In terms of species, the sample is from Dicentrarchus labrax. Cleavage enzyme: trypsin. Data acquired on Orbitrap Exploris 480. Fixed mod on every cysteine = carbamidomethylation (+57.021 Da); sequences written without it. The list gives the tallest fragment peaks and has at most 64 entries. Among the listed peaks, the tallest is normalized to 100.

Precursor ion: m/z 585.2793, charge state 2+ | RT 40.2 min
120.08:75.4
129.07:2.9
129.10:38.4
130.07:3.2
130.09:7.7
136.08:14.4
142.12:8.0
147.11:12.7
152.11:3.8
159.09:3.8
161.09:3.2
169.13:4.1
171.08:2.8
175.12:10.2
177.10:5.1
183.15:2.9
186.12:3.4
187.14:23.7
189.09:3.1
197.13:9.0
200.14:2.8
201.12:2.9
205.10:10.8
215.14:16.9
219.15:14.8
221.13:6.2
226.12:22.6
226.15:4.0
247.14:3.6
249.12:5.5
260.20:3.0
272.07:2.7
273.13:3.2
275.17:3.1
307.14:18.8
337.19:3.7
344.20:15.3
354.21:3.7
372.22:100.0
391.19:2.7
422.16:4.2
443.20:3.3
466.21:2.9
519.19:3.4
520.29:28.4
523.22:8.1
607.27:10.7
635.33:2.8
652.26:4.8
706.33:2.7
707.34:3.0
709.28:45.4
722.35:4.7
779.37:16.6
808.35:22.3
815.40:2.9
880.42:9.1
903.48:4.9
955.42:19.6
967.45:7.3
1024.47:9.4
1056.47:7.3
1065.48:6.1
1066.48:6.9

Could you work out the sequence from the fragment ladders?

At charge 2+, a precursor m/z of 585.2793 gives a neutral mass of 1168.544 Da.

From a start of water plus a proton (19.018), the y ions read from the C-terminal end:
y1 147.11: +128.09 = K
y2 307.14: +160.03 = C(+57.02)
y4 523.22: +216.08 = a gap that could be D + T, or E + S
y5 652.26: +129.04 = E
y6 709.28: +57.02 = G
y7 808.35: +99.07 = V
y8 955.42: +147.07 = F
y9 1056.47: +101.05 = T
Mass difference, last y ion to MH+: 113.08 = L/I

So far the sequence reads LTFVGE{216.08}CK, with masses in place of the unread parts. I and L are not distinguished.

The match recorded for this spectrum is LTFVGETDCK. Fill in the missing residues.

216.08: TD, 216.075 by calculation
Its calculated mass is 1168.543 Da, and the precursor gives 1168.544.

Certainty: 0.99
Marked peaks:
120.08 immonium F
709.28 y6
129.10 y1-H2O
187.14 a2
808.35 y7
955.42 y8
307.14 y2
215.14 b2
344.20 b3-H2O
219.15 internal FV-CO
147.11 y1
197.13 b2-H2O
523.22 y4
130.09 y1-NH3
1056.47 y9
221.13 internal TF-CO
249.12 internal TF
652.26 y5
247.14 internal FV
Probably mixed in: FGSTGSDPTFR (2+), giving y1 175.12, b2 205.10, y4 520.29, y6 722.35, y7 779.37, y8 880.42, y9 967.45, y10 1024.47